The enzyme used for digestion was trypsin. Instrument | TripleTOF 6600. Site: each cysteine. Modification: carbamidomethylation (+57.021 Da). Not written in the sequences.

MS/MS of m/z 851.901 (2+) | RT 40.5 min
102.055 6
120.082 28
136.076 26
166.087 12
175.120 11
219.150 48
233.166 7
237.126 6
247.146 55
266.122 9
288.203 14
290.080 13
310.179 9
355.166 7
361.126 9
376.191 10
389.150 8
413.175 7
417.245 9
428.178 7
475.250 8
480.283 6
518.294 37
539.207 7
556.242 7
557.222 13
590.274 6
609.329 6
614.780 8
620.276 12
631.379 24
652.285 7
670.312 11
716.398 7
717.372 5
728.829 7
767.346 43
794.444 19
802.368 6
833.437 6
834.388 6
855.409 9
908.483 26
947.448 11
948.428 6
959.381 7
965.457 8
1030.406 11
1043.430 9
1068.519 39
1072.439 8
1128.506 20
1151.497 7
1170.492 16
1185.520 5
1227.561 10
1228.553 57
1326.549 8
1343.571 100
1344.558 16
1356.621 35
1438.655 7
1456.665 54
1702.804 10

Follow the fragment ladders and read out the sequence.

The precursor is at m/z 851.901, its charge is 2+, and its neutral mass is 1701.787 Da.

y series read C-terminus first; origin at water plus a proton (19.018):
y1 175.120: +156.102 = R
y2 288.203: +113.083 = L/I
y3 417.245: +129.042 = E
y4 518.294: +101.049 = T
y5 631.379: +113.085 = L/I
y6 794.444: +163.065 = Y
y7 908.483: +114.039 = N
y8 1068.519: +160.036 = C(+57.02)
y9 1228.553: +160.034 = C(+57.02)
y10 1343.571: +115.018 = D
y11 1456.665: +113.094 = L/I
Delta (MH+ - last y): 246.13 = a mass that would fit F + V

Series: b; read from: N-terminus; start: a proton (1.007):
b2 247.146: +246.139 = a mass that would fit F + V
b4 475.250: +228.104 = a mass that would fit D + L/I, or E + V, or M + P, or N + N
b? 1185.520: +710.270 = an unresolved gap

Result: [246.139]LDCCNYLTELR, incomplete where a mass is shown. Leu and Ile weigh the same, so both are written L.

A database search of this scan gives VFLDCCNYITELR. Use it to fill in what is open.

- VF: calculated 246.137, observed 246.139
Whole peptide: calculated 1701.785 Da, measured 1701.787.

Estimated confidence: 99%
Matched peaks:
y1: 175.12
y2: 288.20
y3: 417.25
y4: 518.29
y5: 631.38
y6: 794.44
y7: 908.48
y8: 1068.52
y9: 1228.55
y9(2+): 614.78
y10: 1343.57
y11: 1456.67
y11(2+): 728.83
y12(2+): 802.37
b2: 247.15
b4: 475.25
b8: 1072.44
b9: 1185.52
y10-NH3: 1326.55
y11-H2O: 1438.66
a2: 219.15
precursor: 1702.80
int. FLD: 376.19
int. LDC: 389.15
imm E: 102.06
imm F: 120.08
imm Y: 136.08